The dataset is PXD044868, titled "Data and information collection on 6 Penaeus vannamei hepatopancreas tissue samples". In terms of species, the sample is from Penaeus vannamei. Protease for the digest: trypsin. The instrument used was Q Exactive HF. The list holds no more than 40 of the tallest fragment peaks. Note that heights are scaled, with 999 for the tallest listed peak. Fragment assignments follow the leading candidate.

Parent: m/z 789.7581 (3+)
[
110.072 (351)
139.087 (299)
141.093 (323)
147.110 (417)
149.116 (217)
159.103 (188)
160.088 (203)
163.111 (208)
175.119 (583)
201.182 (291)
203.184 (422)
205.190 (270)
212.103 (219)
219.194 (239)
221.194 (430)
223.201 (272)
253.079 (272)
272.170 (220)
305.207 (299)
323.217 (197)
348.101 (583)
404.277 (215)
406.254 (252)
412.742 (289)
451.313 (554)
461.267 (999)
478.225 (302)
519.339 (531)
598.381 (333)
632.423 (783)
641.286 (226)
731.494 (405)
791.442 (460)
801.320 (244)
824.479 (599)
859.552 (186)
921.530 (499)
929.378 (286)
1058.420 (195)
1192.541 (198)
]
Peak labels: 451.313: y1+ +K[iTRAQ8plex], 598.381: y2+ +F, 824.479: y4+ +PE, 412.742: y4++, 921.530: y5+ +P, 461.267: y5++, 406.254: b1+ +[iTRAQ8plex]-T, 519.339: b2+ +I, 632.423: b3+ +I, 731.494: b4+ +V, 859.552: b5+ +Q, 305.207: intact tag
Top hit: [iTRAQ8plex]-TIIVQDENDNPPEFK[iTRAQ8plex]
How sure: almost certain
Modifications: an iTRAQ 8-plex tag on the N-terminus and an iTRAQ 8-plex tag on K15; Formula: C91[13C]14H167N25[15N]2O34; Calculated mass: 2366.2579 Da; Matched intensity: 41%; Backbone bonds with an ion: 9 of 14; Organism: Penaeus vannamei; Termini: one end was not made by the enzyme